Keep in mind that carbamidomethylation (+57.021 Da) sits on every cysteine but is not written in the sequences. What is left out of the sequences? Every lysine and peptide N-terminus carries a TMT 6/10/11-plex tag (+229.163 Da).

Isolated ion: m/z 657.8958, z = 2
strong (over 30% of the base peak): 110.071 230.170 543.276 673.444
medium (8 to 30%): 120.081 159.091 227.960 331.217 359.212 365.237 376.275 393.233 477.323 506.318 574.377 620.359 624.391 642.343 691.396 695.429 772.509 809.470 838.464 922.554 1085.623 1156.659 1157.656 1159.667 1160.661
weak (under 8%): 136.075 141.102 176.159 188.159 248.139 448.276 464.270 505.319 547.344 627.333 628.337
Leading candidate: YLNAFTK [0.99]
Modified residues: only the fixed ones | Calculated monoisotopic mass: 1313.7749 Da | Error: +1.6 ppm | Bond coverage: 6 of 6 | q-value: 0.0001 | Neutral mass: 1313.777 Da | Residues the ladder does not order: none
Ion assignments: 120.081 Imm-F, 136.075 Imm-Y, 230.170 whole tag, 365.237 a1, 376.275 y1, 393.233 b1, 477.323 y2, 506.318 b2, 620.359 b3, 624.391 y3, 691.396 b4, 695.429 y4, 809.470 y5, 838.464 b5, 922.554 y6

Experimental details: organism=Drosophila melanogaster. Sample conditions: material: embryos; time: 18-24 h after egg laying; extract: anti-HA immunoprecipitation; mixed conditions: BRWD3-HA IP and Oregon-R control IP, 3 replicates each. The protease here was trypsin. Instrument: Orbitrap Fusion, HCD.